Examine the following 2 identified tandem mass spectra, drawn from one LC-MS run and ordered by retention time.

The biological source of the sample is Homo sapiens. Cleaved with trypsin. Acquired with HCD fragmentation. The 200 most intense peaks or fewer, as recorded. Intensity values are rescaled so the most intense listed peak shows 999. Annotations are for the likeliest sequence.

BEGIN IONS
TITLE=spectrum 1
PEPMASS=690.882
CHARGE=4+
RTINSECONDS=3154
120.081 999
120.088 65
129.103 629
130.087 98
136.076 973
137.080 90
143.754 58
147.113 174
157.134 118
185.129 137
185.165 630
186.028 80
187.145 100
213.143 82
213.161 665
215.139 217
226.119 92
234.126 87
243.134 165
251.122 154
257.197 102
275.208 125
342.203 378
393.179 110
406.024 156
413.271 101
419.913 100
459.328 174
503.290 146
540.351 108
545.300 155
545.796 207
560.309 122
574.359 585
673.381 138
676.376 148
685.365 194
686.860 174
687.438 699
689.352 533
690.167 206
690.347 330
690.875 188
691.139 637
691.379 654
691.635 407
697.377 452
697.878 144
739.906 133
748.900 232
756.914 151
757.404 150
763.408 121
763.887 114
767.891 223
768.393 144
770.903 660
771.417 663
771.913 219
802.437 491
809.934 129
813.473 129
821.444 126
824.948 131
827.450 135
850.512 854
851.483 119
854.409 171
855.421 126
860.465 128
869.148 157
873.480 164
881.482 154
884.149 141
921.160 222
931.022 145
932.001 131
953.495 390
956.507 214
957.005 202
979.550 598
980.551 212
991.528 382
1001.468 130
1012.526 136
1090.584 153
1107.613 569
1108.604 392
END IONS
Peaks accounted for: 120.081 immonium F | 129.103 y1-H2O | 130.087 y1-NH3 | 136.076 immonium Y | 137.080 immonium Y isotope | 147.113 y1 | 157.134 a2 | 185.129 b2 | 257.197 y2-H2O | 275.208 y2 | 393.179 internal-TYQ | 459.328 y4 | 540.351 b5 | 545.300 y9-H2O^2 | 545.796 y9-NH3^2 | 574.359 y5 | 687.438 y6 | 690.875 prec^4 | 697.377 b12^2 | 697.878 b12^2 isotope | 739.906 y12-NH3^2 | 770.903 b13^2 | 821.444 y20^3 | 827.450 b14^2 | 850.512 y7 | 873.480 b8 | 979.550 y8 | 980.551 y8 isotope | 1090.584 y9-NH3 | 1107.613 y9
Candidates, best first:
1. IANKLFGEKTYQFLQEYLDAIKK 99%
Bonds covered: 14 of 22

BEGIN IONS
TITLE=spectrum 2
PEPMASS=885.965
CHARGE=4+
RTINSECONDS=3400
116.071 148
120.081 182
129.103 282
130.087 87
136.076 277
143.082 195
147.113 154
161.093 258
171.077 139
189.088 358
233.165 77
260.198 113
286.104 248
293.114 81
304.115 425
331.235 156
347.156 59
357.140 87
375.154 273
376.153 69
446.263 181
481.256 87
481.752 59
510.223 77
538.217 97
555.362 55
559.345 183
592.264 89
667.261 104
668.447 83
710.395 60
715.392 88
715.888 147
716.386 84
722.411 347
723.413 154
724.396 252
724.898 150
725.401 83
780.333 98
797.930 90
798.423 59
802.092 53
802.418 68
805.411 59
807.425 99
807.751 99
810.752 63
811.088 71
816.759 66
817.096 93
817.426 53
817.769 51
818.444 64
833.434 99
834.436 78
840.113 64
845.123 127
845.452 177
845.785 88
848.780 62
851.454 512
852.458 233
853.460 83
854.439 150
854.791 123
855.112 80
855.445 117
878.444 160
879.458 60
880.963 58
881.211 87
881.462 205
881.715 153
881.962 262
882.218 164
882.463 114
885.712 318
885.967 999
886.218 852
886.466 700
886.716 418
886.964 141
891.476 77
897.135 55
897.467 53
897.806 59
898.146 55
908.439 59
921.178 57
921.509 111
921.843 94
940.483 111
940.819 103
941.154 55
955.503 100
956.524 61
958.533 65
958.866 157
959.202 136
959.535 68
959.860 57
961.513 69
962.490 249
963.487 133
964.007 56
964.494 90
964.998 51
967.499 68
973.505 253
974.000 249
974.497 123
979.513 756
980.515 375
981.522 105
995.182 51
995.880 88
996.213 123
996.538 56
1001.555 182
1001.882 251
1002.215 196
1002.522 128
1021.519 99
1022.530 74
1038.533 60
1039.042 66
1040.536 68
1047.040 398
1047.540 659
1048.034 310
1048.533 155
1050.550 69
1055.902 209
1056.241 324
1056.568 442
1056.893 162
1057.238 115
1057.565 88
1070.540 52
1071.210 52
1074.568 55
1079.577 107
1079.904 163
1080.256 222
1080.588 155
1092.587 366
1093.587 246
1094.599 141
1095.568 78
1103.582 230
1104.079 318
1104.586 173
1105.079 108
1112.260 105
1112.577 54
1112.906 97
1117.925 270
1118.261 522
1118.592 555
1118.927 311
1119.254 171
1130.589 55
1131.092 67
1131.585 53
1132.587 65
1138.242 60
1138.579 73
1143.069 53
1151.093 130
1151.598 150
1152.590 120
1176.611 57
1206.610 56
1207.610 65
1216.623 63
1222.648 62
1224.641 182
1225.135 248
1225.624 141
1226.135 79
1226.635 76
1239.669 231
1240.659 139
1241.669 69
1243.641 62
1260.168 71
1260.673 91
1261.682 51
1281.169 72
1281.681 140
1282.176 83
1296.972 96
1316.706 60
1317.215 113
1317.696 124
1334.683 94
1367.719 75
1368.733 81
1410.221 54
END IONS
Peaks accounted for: 120.081 immonium F | 129.103 y1-H2O | 130.087 y1-NH3 | 136.076 immonium Y | 147.113 y1 | 161.093 a2 | 171.077 b2-H2O | 189.088 b2 | 260.198 y2 | 286.104 b3-H2O | 293.114 internal-YE | 304.115 b3 | 331.235 y3 | 347.156 a4 | 357.140 b4-H2O | 375.154 b4 | 376.153 b4 isotope | 446.263 y4 | 481.256 y8-H2O^2 | 510.223 a5 | 538.217 b5 | 559.345 y5 | 667.261 b6 | 715.392 b13-H2O^2 | 715.888 b13-NH3^2 | 716.386 b13-NH3^2 isotope | 722.411 y6 | 723.413 y6 isotope | 724.396 b13^2 | 724.898 b13^2 isotope | 725.401 b13^2 2nd isotope | 780.333 b7 | 797.930 b14^2 | 807.425 y13-H2O^2 | 816.759 b21^3 | 817.096 b21^3 isotope | 817.426 b21^3 2nd isotope | 833.434 y7-H2O | 834.436 y7-H2O isotope | 851.454 y7 | 852.458 y7 isotope | 853.460 y7 2nd isotope | 854.439 b22^3 | 881.211 prec-H2O^4 | 881.462 prec-NH3^4 | 881.715 prec-NH3^4 isotope | 881.962 b16-H2O^2 | 882.463 b16-H2O^2 isotope | 885.712 prec^4 | 885.967 prec^4 isotope | 886.218 prec^4 2nd isotope | 886.466 prec^4 3rd isotope | 897.135 b23^3 | 897.467 b23^3 isotope | 897.806 b23^3 2nd isotope | 898.146 b23^3 3rd isotope | 908.439 b8 | 958.533 y24^3 | 958.866 y24^3 isotope | 959.202 y24^3 2nd isotope | 959.535 y24^3 3rd isotope | 961.513 y8-H2O | 962.490 y8-NH3 | 963.487 y8-NH3 isotope | 964.494 y8-NH3 2nd isotope | 973.505 y16^2 | 974.000 y16^2 isotope | 974.497 y16^2 2nd isotope | 979.513 y8 | 980.515 y8 isotope | 981.522 y8 2nd isotope | 1001.555 y25^3 | 1001.882 y25^3 isotope | 1002.215 y25^3 2nd isotope | 1021.519 b9 | 1022.530 b9 isotope | 1038.533 y17-NH3^2 | 1039.042 y17-NH3^2 isotope | 1047.040 y17^2 | 1047.540 y17^2 isotope | 1048.034 y17^2 2nd isotope | 1048.533 y17^2 3rd isotope | 1055.902 y26^3 | 1056.241 y26^3 isotope | 1056.568 y26^3 2nd isotope | 1056.893 y26^3 3rd isotope | 1070.540 b27^3 | 1079.577 y27^3 | 1079.904 y27^3 isotope | 1092.587 y9 | 1093.587 y9 isotope | 1094.599 y9 2nd isotope | 1103.582 y18^2 | 1104.079 y18^2 isotope | 1104.586 y18^2 2nd isotope | 1105.079 y18^2 3rd isotope | 1117.925 y28^3 | 1118.261 y28^3 isotope | 1118.592 y28^3 2nd isotope | 1118.927 y28^3 3rd isotope | 1151.093 b20^2 | 1151.598 b20^2 isotope | 1206.610 b11 | 1207.610 b11 isotope | 1222.648 y10-NH3 | 1224.641 b21^2 | 1225.135 b21^2 isotope | 1239.669 y10 | 1260.168 y21^2 | 1260.673 y21^2 isotope | 1281.169 b22^2 | 1281.681 b22^2 isotope | 1282.176 b22^2 2nd isotope | 1316.706 y22^2 | 1317.215 y22^2 isotope | 1334.683 b12 | 1367.719 y11 | 1368.733 y11 isotope
Candidates, best first:
1. STDAYELKIANKLFGEKTYQFLQEYLDAIK picked at isotope +1 90%
Bonds covered: 23 of 29